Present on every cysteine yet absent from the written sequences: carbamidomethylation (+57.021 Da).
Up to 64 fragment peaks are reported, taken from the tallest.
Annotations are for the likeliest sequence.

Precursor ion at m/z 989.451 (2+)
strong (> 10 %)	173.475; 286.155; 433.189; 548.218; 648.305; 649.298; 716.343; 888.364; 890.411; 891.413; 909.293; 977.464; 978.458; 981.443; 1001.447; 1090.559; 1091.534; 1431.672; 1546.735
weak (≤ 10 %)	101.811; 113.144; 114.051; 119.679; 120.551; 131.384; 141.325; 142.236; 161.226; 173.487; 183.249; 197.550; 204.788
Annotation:
- 648.305: y6
- 977.464: y9 +SEI
- 1090.559: y10 +I
- 286.155: b2 +VW
- 433.189: b3 +M[Oxidation]
- 548.218: b4 +D
- 888.364: b7 +PNE
- 1001.447: b8 +I
Call: VWM[Oxidation]DPNEISEISNANSR
Assignment confidence: 90%
Modifications: oxidation on M3
Formula: C82H128N24O31S
Bonds covered: 6 of 16
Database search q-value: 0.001
Protein's organism: Schizosaccharomyces japonicus
Residues the ladder does not order: V1-W2, P5-E7, S9-I11, S12-R17

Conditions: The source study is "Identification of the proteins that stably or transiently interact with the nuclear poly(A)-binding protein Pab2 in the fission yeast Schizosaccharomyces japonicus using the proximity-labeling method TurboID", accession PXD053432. Sampled organism(s): Schizosaccharomyces japonicus. The sample: material: vegetative cells; genotype: parental strain (untagged); treatment: no bait (parental control); extract: streptavidin enrichment of biotinylated proteins. Protease: trypsin. Instrument: Orbitrap Fusion (fragmentation by HCD).